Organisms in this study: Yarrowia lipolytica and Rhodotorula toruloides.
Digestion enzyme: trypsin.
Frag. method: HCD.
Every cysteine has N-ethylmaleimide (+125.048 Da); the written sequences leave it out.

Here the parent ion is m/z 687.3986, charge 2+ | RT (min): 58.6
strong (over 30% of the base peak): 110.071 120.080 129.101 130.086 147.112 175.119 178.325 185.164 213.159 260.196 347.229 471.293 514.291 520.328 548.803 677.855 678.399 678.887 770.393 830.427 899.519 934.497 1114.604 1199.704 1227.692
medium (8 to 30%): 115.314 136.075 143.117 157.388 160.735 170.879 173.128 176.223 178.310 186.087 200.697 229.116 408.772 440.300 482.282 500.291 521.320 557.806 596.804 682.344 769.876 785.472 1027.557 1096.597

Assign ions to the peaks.
120.08: immonium F
129.10: y1-H2O
130.09: y1-NH3
147.11: y1
185.16: a2
213.16: b2
260.20: y2
347.23: y3
440.30: b4
514.29: b9^2
520.33: b5-NH3
548.80: b10-H2O^2
557.81: b10^2
678.40: parent-H2O^2
678.89: parent-NH3^2
785.47: b7
899.52: b8
934.50: y8
1027.56: b9
1096.60: b10-H2O
1114.60: b10
1227.69: b11

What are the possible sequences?
IVARPTFNQSLK
Confidence: very high, 99%